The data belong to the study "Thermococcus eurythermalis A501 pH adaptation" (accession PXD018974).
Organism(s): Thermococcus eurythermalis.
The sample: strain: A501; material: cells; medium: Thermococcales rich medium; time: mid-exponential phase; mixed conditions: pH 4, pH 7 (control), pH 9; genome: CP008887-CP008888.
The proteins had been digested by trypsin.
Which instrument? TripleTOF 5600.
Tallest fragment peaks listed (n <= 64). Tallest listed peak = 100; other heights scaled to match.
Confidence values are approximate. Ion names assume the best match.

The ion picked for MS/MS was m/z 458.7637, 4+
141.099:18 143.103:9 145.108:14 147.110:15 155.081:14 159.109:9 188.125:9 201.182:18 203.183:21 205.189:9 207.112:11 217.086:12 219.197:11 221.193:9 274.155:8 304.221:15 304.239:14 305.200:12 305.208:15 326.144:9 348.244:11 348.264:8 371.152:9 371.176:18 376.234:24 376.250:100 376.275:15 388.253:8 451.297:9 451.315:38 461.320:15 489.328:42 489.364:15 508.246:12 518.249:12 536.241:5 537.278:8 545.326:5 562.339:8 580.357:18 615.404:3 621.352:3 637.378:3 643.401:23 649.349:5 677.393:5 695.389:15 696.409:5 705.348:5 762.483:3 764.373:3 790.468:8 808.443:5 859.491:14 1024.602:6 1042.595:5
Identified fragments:
y1 +K[+304.2054]: 451.315
y2 +E: 580.357
y3 +D: 695.389
y4 +I: 808.443
y6 +SF: 1042.595
b1 +[+304.2054]-A: 376.250
b2 +L: 489.328
b4 +PG: 643.401
b5 +F: 790.468
b7 +SF: 1024.602
y2-H2O: 562.339
y3-H2O: 677.393
b6-H2O: 859.491
a1: 348.264
a2: 461.320
a4: 615.404
a5: 762.483
int(PGFSF): 536.241
tag ion: 305.208
Candidate: [+304.2054]-ALPGFSFIDEK[+304.2054] (confidence 0.99)
Modifications: an iTRAQ 8-plex tag on the N-terminus and an iTRAQ 8-plex tag on K11
Elemental formula: C72[13C]14H134N18[15N]2O23
Theoretical neutral mass: 1831.0341 Da
Source protein: Restriction endonuclease (TEU_10530, A0A097QW74)
Organism: Thermococcus eurythermalis
Neutral mass: 1831.026 Da